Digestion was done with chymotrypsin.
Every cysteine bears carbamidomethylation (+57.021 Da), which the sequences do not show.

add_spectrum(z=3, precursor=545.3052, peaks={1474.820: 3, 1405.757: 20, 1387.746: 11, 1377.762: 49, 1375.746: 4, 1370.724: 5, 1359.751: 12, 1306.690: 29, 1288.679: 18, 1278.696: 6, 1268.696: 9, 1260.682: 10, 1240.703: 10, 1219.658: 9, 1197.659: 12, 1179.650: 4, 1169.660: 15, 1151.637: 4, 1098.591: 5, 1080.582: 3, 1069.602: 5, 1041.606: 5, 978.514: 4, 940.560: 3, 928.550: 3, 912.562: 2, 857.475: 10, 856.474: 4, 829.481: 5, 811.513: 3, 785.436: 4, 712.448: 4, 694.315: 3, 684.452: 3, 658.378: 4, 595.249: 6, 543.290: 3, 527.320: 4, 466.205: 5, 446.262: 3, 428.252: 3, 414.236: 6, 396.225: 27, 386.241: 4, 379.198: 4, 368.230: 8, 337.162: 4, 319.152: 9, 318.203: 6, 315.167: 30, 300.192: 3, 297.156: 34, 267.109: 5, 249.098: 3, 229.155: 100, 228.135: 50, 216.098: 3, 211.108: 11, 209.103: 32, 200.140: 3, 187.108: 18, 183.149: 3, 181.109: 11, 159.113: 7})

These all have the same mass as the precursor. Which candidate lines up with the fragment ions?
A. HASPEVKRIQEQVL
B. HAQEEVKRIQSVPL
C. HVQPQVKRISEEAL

HAQEEVKRIQSVPL (B). Matching b and y ions: 1 for A, 10 for B and 0 for C.

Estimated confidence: 99%
Peak assignments: {"y2": 229.155, "b2": 209.103, "b3": 337.162, "b4": 466.205, "b5": 595.249, "b6": 694.315, "b8": 978.514, "b10": 1219.658, "b11": 1306.690, "b12": 1405.757, "b3-H2O": 319.152, "b11-H2O": 1288.679, "b12-H2O": 1387.746, "a2": 181.109, "a11": 1278.696, "a12": 1377.762, "int. QSV-H2O": 297.156, "int. QSV": 315.167, "int. IQSV": 428.252}